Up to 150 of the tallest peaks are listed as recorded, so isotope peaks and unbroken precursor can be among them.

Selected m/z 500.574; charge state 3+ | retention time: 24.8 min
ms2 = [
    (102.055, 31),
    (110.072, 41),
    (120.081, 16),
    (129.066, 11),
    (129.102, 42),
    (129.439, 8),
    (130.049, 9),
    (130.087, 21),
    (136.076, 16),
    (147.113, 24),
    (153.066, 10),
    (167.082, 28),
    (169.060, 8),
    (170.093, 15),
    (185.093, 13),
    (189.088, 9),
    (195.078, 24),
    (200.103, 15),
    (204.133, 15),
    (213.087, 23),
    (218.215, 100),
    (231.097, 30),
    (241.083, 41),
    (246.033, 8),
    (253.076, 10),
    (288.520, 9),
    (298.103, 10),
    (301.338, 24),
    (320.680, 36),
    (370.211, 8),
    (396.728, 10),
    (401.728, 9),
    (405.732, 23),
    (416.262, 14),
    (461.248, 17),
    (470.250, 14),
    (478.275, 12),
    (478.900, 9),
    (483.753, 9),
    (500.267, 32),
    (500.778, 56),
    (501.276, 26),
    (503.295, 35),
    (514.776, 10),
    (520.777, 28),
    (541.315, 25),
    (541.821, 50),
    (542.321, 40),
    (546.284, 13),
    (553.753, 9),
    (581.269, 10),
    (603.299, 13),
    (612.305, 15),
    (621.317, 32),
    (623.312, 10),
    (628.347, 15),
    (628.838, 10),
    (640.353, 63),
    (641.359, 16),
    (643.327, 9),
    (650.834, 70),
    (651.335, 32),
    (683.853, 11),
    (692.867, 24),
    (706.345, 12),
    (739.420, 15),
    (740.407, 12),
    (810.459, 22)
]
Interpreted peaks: y6 640.353, b2-H2O 241.083, immonium H 110.072, y6++ 320.680, y5 503.295, y13++ 621.317, a1 102.055, a2 231.097, y10++ 520.777, y8++ 405.732, y8 810.459, y9-H2O++ 461.248, y6 13C 641.359, y13-H2O++ 612.305, y7 739.420, y9++ 470.250, y4 416.262, y8-H2O++ 396.728, b3-H2O 298.103, y7++ 370.211
Candidate: EEGGSTEAVHSGLAR [firm]
Modified residues: none
Monoisotopic mass: 1498.7012 Da
Explained intensity: 34%
Bond coverage: 8 of 14
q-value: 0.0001
Protein match: HECT domain E3 ubiquitin protein ligase 4 (Hectd4, E9Q2E4)
Residues: 1763-1777
Residues whose order the peaks leave open: G3-S5, G12-R15

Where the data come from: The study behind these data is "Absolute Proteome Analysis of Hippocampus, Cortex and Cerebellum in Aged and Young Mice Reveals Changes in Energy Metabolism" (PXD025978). The origin of the sample is Mus musculus. Experimental condition: strain: C57BL/10J; extract: SDS lysate, MED FASP LysC and trypsin digest. Peptides were produced with trypsin as the protease. Note that the data were acquired on Q Exactive HF with HCD fragmentation.